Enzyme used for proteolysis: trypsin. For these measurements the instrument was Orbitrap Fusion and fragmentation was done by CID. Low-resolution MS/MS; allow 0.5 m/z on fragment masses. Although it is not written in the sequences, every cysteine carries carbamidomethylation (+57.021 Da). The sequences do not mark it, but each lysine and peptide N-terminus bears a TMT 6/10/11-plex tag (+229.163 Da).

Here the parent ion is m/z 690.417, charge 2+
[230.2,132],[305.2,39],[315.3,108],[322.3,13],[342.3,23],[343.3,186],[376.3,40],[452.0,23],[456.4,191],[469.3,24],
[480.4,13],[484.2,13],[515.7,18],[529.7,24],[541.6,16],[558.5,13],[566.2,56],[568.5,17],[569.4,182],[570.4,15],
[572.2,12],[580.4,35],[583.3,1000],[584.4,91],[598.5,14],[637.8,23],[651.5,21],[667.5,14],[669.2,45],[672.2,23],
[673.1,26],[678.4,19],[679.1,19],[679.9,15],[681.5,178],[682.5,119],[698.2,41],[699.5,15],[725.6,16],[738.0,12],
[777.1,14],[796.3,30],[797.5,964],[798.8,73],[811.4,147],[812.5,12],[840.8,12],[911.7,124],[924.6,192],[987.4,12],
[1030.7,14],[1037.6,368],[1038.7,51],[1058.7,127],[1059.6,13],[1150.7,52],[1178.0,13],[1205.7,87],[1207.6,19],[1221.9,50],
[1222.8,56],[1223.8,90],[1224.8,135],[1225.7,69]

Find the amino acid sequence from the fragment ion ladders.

The precursor m/z of 690.417 at charge 2+ translates to a neutral mass of 1378.819 Da.

y ions: C-terminus first, starting mass water plus a proton (19.018):
y? 469.3: +450.3 = residues left unassigned
y? 583.3: +114.0 = N
y? 698.2: +114.9 = D
y? 811.4: +113.2 = L/I
y? 924.6: +113.2 = L/I
y? 1037.6: +113.0 = L/I
Remainder from the last y ion to MH+: 342.2 = L/I with the terminal +229.16

In the b series, reading runs from the N-terminus and begins at a proton (1.007):
b1 343.3: +342.3 = L/I with the terminal +229.16
b2 456.4: +113.1 = L/I
b3 569.4: +113.0 = L/I
b5 797.5: +228.1 = a gap that could be D + L/I, or E + V, or M + P, or N + N
b6 911.7: +114.2 = N
b7 1058.7: +147.0 = F
b8 1205.7: +147.0 = F
Going from the last b ion to the whole peptide (MH+ minus water): 156.1 = R

So the match is ILLLDNFFR, and its mass works out to 1378.818 Da. Telling L from I takes more than these masses.

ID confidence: 99%
Annotation:
469.3: y3
583.3: y4
698.2: y5
811.4: y6
924.6: y7
1037.6: y8
343.3: b1
456.4: b2
569.4: b3
797.5: b5
911.7: b6
1058.7: b7
1205.7: b8
305.2: y2-NH3
566.2: y4-NH3
315.3: a1
681.5: precursor-H2O^2
570.4: b3 iso1
584.4: y4 iso1
812.5: y6 iso1
1038.7: y8 iso1
1059.6: b7 iso1